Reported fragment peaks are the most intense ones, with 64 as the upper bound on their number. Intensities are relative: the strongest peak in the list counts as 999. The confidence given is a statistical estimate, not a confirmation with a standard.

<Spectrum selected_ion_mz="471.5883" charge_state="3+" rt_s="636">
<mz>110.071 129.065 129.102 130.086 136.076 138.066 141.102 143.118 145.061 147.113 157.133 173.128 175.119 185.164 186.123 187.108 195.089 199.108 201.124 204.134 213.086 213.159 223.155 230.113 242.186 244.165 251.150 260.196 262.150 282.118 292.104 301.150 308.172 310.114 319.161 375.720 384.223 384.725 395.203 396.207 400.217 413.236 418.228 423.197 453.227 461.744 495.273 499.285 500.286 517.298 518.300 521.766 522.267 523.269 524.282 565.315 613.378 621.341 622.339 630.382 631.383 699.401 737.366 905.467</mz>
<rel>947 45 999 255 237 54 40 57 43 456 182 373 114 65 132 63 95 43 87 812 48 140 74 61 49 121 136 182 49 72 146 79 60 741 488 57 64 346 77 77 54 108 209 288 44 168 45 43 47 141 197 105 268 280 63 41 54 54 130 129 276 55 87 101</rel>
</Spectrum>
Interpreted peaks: 147.11 = y1, 260.20 = y2, 905.47 = y8, 521.77 = y9++, 201.12 = b2, 129.10 = y1-H2O, 130.09 = y1-NH3, 242.19 = y2-H2O, 173.13 = a2, 244.17 = a3, 308.17 = internal AVH, 395.20 = internal AVHS, 110.07 = H immonium
ID: TVAVHSTADRDLK
Confidence in the match: good
PTMs: none
Chemical formula: C59H101N19O21
Mass error: +0.8 ppm
Intensity explained: 34%
Backbone bonds with an ion: 5 of 12
Measured neutral mass: 1411.743 Da
Stretches of unproven order: T1-V2, A3-V4, S6-D11

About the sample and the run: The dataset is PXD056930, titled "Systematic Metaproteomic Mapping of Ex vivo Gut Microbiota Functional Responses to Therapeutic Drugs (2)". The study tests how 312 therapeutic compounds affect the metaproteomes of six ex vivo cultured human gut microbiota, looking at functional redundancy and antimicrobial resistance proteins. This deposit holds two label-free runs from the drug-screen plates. Recorded for this sample: organism: human gut metagenome; material: feces (ex vivo cultured gut microbiota). Enzymatic digestion was performed using trypsin. Tandem mass spectra were obtained on Orbitrap Exploris 480 by means of HCD fragmentation.